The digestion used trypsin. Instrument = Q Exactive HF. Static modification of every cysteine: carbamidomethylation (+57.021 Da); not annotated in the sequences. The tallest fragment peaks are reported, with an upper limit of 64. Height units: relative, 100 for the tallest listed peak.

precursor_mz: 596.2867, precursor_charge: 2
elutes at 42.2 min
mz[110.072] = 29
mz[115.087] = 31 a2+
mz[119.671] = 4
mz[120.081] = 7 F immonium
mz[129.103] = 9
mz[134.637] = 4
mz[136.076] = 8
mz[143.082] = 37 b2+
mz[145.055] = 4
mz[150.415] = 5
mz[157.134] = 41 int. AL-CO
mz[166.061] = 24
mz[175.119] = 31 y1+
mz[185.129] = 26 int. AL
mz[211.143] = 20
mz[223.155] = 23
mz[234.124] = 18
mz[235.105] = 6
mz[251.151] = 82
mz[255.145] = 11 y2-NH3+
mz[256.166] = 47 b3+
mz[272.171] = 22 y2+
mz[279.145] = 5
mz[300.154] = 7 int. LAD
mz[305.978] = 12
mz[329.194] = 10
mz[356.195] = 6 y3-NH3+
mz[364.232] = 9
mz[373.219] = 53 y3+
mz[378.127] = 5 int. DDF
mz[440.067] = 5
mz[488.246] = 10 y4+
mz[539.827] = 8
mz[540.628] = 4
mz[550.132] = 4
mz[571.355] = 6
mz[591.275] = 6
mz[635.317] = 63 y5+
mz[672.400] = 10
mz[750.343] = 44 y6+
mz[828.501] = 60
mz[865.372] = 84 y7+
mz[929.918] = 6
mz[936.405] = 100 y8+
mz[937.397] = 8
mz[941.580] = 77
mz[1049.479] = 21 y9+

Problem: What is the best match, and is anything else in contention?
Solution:
  AALADDFDTPR - firm, 99%

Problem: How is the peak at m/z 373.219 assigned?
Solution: The ion y3+ gives the peak at m/z 373.219; it corresponds to the last 3 residues (TPR), charge 1+.

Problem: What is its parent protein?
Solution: Probable cysteine--tRNA ligase, mitochondrial (CARS2, Q9HA77), residues 408 to 418.